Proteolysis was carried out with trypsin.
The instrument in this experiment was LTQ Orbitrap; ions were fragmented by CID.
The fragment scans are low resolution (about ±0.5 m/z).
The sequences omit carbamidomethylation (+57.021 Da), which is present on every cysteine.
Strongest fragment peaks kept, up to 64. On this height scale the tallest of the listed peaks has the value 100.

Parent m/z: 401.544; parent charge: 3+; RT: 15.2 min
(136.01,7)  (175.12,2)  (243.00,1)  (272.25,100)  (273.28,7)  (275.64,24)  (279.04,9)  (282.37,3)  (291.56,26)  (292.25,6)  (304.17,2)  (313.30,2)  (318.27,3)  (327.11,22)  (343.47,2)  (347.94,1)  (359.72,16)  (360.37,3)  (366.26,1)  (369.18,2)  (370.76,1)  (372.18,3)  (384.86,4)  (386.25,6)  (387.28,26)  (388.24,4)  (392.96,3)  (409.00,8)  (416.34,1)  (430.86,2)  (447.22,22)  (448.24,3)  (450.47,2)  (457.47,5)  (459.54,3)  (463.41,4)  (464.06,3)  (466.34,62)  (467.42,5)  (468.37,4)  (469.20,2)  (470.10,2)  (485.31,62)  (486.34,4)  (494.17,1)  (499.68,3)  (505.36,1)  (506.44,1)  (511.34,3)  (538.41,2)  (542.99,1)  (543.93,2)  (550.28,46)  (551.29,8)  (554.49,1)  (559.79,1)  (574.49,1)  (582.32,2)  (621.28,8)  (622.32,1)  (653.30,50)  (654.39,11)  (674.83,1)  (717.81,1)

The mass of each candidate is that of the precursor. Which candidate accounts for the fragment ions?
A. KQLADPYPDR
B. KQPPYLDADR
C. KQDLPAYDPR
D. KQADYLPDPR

The answer is C.

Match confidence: 99%
Matched peaks: 136.01 imm. Y | 272.25 y2 | 275.64 y4++ | 291.56 b5++ | 327.11 b6++ | 359.72 y6++ | 372.18 b3 | 387.28 y3 | 388.24 y3 13C | 409.00 b7++ | 466.34 b8++ | 485.31 b4 | 486.34 b4 13C | 550.28 y4 | 551.29 y4 13C | 621.28 y5 | 622.32 y5 13C | 653.30 b6 | 654.39 b6 13C